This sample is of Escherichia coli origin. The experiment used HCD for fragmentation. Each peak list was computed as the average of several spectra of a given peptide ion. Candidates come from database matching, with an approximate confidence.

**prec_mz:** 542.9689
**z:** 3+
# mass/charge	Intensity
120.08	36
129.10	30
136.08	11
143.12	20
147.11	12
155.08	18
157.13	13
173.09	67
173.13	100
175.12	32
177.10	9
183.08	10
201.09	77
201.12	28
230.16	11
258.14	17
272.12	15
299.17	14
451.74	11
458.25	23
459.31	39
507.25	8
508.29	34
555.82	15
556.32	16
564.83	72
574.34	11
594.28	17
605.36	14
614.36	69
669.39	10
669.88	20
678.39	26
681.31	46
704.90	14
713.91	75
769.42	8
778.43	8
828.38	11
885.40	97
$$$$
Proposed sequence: AEAQVIIEQAN[Deamidated]KRR
Est. probability: 99%
Other possibilities: none close
Elemental formula: C68H119N23O23; Calculated mass: 1625.8849 Da; Cleavages seen: 10 of 13; Order taken from the database: E8-A10, K12-R13
Peak annotations: 201.09 [b2]; 713.91 [y12^2]; 564.83 [y9^2]; 614.36 [y10^2]; 173.09 [a2]; 459.31 [y3]; 508.29 [y8^2]; 175.12 [y1]; 678.39 [y11^2]; 669.88 [y11-NH3^2]; 556.32 [y4-H2O]; 272.12 [b3]; 555.82 [y9-H2O^2]; 704.90 [y12-H2O^2]; 605.36 [y10-H2O^2]; 299.17 [internal AQV]; 451.74 [y7^2]; 230.16 [y3^2]; 574.34 [y4]; 183.08 [b2-H2O]; 669.39 [y11-H2O^2]; 778.43 [y13^2]; 769.42 [y13-H2O^2]